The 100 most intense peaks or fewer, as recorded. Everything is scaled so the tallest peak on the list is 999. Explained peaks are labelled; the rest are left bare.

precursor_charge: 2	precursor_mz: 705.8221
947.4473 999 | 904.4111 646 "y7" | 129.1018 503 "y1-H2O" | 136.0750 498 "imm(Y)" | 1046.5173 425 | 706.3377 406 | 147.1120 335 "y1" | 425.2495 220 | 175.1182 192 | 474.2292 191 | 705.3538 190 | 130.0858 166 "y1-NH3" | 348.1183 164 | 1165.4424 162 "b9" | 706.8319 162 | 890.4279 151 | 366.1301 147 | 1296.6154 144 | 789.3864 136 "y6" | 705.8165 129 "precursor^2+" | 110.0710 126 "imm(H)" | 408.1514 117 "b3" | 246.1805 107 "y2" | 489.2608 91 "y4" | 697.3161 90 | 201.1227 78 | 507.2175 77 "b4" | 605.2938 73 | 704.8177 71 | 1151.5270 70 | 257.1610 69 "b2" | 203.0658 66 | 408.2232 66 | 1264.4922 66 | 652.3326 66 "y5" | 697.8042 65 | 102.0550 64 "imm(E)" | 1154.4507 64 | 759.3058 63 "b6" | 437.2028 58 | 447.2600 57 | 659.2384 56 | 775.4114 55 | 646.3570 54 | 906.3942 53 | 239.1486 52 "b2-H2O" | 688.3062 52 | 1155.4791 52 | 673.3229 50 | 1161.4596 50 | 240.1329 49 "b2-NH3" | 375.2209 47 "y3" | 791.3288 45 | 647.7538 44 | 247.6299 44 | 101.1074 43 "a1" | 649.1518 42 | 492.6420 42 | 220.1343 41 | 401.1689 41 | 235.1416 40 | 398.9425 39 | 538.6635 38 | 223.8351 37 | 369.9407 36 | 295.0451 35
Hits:
- KQC[Trioxidation]VDHYNEVK (0.90)
Elemental formula: C58H91N17O22S | Monoisotopic mass: 1409.6245 Da | Mass error: +3.6 ppm | Matched intensity: 41% | Protein's organism: Homo sapiens | Observed mass: 1409.630 Da

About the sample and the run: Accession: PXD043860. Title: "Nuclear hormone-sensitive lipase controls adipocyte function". The sample comes from Homo sapiens. The peptides come from proteins digested with trypsin. MS used: Q Exactive. Multiply charged fragments may be listed at their singly charged m/z, since the data were charge-deconvoluted.